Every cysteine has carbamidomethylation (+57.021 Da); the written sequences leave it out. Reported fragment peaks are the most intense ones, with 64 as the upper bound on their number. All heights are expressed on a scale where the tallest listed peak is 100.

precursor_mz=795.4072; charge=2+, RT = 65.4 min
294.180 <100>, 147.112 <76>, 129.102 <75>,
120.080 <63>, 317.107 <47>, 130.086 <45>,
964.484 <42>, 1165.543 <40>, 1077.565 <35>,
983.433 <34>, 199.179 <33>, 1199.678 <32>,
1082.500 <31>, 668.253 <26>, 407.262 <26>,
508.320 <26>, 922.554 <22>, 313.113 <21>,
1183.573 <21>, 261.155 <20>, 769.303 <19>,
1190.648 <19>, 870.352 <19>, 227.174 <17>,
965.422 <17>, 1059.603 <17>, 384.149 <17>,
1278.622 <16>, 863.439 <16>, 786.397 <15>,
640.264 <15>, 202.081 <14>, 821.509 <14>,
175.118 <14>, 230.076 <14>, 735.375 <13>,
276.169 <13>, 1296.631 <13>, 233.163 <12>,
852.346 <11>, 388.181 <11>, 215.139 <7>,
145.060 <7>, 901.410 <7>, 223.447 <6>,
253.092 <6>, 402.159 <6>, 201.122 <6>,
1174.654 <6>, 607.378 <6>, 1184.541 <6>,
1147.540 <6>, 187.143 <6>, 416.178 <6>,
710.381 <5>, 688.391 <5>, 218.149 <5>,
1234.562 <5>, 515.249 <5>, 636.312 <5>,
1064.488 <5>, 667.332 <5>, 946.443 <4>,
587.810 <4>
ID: SGGDVDHTTLVTLFK - high
Elemental formula: C70H112N18O24
Error: -6.2 ppm
Explained intensity: 70%
Bonds covered: 13 of 14
Organism: Mus musculus
Precursor neutral mass: 1588.800 Da
Order taken from the database: S1-G2
Fragment annotation:
mz,ion
120.080,imm(F)
129.102,y1-H2O
130.086,y1-NH3
145.060,b2
147.112,y1
187.143,internal TL-CO
201.122,internal VT
202.081,b3
215.139,internal TL
253.092,internal DH
276.169,y2-H2O
294.180,y2
317.107,b4
388.181,a5
407.262,y3
416.178,b5
508.320,y4
607.378,y5
640.264,a7
668.253,b7
769.303,b8
786.397,precursor-H2O^2+
821.509,y7
852.346,b9-H2O
870.352,b9
922.554,y8
965.422,b10-H2O
983.433,b10
1059.603,y9
1064.488,b11-H2O
1082.500,b11
1165.543,b12-H2O
1174.654,y10
1183.573,b12
1278.622,b13-H2O
1296.631,b13
Further peaks fit a co-eluting peptide: DNTALLTQVQTTMR (2+, m/z 796.41): y1 175.118, b2 230.076, b4 402.159, y5 636.312, y6 735.375, y7 863.439, y8 964.484, y9 1077.565, y10 1190.648

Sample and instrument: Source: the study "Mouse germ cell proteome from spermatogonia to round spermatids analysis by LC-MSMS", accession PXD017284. Source species: Mus musculus. Peptides were generated by digestion with trypsin. Tandem mass spectra were obtained on Q Exactive HF by means of HCD fragmentation.